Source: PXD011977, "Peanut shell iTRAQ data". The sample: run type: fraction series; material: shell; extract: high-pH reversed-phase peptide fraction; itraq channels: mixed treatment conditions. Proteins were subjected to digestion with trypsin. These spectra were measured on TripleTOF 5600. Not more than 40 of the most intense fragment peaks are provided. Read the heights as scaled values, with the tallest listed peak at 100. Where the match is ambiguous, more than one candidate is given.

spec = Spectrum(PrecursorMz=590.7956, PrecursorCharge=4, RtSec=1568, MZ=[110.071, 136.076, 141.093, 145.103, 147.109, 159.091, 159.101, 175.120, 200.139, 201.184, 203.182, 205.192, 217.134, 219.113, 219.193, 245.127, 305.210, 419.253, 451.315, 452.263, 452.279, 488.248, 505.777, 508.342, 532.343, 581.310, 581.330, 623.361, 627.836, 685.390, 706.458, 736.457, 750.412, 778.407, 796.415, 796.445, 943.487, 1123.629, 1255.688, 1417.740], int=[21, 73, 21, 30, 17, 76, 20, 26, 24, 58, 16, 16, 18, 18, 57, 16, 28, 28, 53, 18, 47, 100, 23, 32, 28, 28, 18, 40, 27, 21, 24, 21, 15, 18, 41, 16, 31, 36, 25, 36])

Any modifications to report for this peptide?
Yes, list an iTRAQ 8-plex tag on the N-terminus and an iTRAQ 8-plex tag on K13.

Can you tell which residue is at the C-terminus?
Arginine, symbol R.

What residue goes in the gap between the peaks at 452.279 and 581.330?
A gap of 129.051 fits glutamate (E), residue mass 129.043.

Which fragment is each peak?
y1 +R: 175.12
y6^2+: 505.78
y7 +I: 1123.63
y8^2+ +M: 627.84
y9 +Y: 1417.74
b1 +[iTRAQ8plex]-F: 452.28
b2 +E: 581.33
b4 +SQ: 796.42
b5 +F: 943.49
b4-H2O: 778.41
imm Y: 136.08
tag ion: 305.21

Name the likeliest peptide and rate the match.
1. [iTRAQ8plex]-FESQFYMISDSNK[iTRAQ8plex]R	0.99

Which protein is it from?
Tripeptidyl-peptidase 2 (Ahy_A09g042494, A0A445BG52), residues 977 to 990; number of other genes with the same peptide: 2.

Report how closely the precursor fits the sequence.
Error -23.7 ppm vs. calculated m/z 590.8096.

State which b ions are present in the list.
b1, b2, b4 and b5.